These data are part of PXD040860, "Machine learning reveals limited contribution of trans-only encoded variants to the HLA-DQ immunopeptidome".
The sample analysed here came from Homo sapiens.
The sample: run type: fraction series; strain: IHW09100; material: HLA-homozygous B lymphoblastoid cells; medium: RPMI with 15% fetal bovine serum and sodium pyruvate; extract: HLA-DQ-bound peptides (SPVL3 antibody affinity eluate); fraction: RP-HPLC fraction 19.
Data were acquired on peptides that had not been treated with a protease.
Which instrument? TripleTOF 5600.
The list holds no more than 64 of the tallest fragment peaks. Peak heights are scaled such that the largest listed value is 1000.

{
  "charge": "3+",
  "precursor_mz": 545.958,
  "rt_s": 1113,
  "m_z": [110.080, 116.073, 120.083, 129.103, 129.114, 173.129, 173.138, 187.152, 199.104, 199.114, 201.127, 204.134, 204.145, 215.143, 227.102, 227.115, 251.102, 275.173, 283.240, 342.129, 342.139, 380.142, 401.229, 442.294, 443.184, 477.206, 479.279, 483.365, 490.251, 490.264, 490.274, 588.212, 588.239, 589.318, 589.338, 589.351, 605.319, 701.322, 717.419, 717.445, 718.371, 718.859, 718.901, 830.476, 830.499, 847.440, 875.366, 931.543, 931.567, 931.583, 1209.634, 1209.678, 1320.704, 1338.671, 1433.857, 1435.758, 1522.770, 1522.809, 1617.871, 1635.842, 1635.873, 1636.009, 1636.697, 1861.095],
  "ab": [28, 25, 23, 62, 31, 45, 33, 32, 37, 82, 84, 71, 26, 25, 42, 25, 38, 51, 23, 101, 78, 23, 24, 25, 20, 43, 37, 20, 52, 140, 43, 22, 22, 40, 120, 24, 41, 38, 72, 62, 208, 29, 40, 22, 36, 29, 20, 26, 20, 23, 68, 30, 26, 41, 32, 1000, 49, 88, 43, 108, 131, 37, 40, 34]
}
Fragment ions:
  1435.76 y13
  718.37 y13²⁺
  490.26 y5
  589.34 y6
  1635.84 precursor
  342.13 internal PED
  201.13 b2
  717.42 y7
  204.13 y2
  1209.63 y11
  129.10 y1-H2O
  275.17 y3
  1522.77 y14
  173.13 a2
  227.10 internal PE
  1338.67 y12
  605.32 y11²⁺
  199.10 internal PE-CO
  830.50 y8
  1320.70 y12-H2O
  215.14 internal TL
  380.14 internal DYT
  931.57 y9
Ranking:
  LSPEDYTLKVSQAGK, very strong, 99%
Monoisotopic mass: 1634.8516 Da
Matched intensity: 62%
Bond coverage: 11 of 14
From protein: Cathepsin D (CTSD, P07339)
Organism: Homo sapiens
Measured neutral mass: 1634.852 Da
Order not fixed by the main ion series: D5-Y6, S11-Q12, G14-K15